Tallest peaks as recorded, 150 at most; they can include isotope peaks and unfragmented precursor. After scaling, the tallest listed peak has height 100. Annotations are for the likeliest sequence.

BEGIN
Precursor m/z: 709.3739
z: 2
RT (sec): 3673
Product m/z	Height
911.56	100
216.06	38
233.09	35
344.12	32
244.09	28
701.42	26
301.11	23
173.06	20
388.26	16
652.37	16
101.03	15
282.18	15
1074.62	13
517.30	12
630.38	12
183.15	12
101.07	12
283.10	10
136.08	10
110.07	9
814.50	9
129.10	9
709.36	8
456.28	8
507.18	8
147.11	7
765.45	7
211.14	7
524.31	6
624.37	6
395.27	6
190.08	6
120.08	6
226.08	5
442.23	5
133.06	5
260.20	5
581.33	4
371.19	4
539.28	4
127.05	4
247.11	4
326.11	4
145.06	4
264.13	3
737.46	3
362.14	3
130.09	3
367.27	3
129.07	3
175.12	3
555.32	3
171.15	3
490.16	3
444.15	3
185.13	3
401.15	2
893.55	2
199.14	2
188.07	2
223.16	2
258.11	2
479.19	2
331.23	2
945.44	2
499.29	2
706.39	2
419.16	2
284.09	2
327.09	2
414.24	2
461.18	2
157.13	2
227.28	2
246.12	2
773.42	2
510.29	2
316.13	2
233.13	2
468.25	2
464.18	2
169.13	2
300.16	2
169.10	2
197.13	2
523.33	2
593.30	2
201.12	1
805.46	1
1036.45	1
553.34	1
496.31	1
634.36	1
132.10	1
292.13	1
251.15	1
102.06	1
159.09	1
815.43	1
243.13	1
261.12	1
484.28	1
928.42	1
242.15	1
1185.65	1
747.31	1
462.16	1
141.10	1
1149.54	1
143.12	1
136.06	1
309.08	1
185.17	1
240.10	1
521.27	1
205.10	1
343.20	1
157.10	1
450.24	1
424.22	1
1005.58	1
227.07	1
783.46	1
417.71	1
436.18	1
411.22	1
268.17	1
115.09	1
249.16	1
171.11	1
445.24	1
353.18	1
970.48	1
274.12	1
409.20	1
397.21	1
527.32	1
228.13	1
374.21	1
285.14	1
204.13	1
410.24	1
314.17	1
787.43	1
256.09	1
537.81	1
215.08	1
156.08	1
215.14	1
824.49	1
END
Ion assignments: 147.11 y1 +K; 260.20 y2 +L; 331.23 y3 +A; 388.26 y4 +G; 517.30 y5 +E; 630.38 y6 +L; 701.42 y7 +A; 814.50 y8 +I; 911.56 y9 +P; 456.28 y9++; 1074.62 y10 +Y; 537.81 y10++; 101.03 b1 +(carb)-G; 216.06 b2 +D; 344.12 b3 +Q; 507.18 b4 +Y; 129.10 y1-H2O; 130.09 y1-NH3; 499.29 y5-H2O; 893.55 y9-H2O; 1185.65 y11-NH3; 326.11 b3-H2O; 327.09 b3-NH3; 490.16 b4-NH3; 479.19 a4; 129.07 internal GA; 157.13 internal IA-CO; 183.15 internal PI-CO; 185.13 internal IA; 211.14 internal PI; 215.14 internal LE-CO; 233.13 internal YP-CO; 240.10 internal EGA-H2O; 242.15 internal GAL; 243.13 internal LE; 244.09 internal DQ; 258.11 internal EGA; 261.12 internal YP; 264.13 internal QY-CO; 282.18 internal PIA; 292.13 internal QY; 300.16 internal LEG; 314.17 internal ALE; 371.19 internal ALEG; 374.21 internal YPI; 395.27 internal PIAL; 445.24 internal YPIA; 524.31 internal PIALE; 581.33 internal PIALEG; 101.07 immonium Q; 102.06 immonium E; 136.08 immonium Y
Ranked matches:
#1 (carb)-GDQYPIALEGALK (0.80)
#2 none of these (0.20)
Precursor neutral mass: 1416.733 Da

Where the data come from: The peptides come from proteins digested with trypsin. Fragmented using HCD.